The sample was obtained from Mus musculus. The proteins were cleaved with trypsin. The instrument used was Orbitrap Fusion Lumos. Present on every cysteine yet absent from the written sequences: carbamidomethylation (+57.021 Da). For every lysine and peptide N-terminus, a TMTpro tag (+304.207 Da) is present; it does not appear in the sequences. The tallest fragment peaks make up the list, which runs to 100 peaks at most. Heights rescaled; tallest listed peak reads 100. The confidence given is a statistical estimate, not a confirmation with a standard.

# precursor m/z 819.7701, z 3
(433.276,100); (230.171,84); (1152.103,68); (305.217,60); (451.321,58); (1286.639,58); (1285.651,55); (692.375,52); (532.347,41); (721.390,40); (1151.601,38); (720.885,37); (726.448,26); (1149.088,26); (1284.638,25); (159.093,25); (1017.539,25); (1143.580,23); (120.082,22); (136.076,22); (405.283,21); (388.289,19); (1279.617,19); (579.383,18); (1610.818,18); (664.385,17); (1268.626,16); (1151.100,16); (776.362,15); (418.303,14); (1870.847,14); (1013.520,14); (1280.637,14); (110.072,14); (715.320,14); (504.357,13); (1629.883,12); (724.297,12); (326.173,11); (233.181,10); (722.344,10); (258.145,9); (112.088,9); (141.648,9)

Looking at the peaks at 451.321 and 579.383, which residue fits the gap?
With a residue mass of 128.059, glutamine (Q) matches the gap of 128.062.

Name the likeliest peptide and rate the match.
QVCPLDNREWEFQK
How sure: 99%
Close rivals: none

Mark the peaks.
imm R-NH3 112.088; imm F 120.082; imm W 159.093; whole tag 305.217; internal PLD 326.173; a1 405.283; b1 433.276; y1 451.321; b2 532.347; y2 579.383; a3 664.385; b3 692.375; y8²⁺ 720.885; y8²⁺+i 721.390; y3 726.448; b6 1017.539